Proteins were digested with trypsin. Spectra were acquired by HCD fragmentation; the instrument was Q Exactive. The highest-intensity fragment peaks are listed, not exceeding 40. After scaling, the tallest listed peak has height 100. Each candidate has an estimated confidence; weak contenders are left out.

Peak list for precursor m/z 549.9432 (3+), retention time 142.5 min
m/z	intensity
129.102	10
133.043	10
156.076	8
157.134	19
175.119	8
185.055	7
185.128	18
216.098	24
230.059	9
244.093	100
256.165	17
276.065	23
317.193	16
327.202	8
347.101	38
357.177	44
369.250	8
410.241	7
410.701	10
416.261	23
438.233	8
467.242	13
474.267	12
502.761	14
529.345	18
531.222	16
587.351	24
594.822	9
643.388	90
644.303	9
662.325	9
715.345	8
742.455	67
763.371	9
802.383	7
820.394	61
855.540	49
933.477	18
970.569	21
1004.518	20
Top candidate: C(+57.02)DALAIAIGTSHGAYK (99%)
Theoretical neutral mass: 1646.8086 Da
Matched peaks: 129.102 (y1-H2O), 133.043 (a1), 256.165 (int(ALA)), 276.065 (b2), 347.101 (b3), 369.250 (int(ALAI)), 410.701 (y8++), 438.233 (y4), 467.242 (y9++), 502.761 (y10++), 531.222 (b5), 594.822 (y12++), 644.303 (b6), 662.325 (y6), 715.345 (b7), 763.371 (y7), 802.383 (y8-H2O), 820.394 (y8), 933.477 (y9), 1004.518 (y10)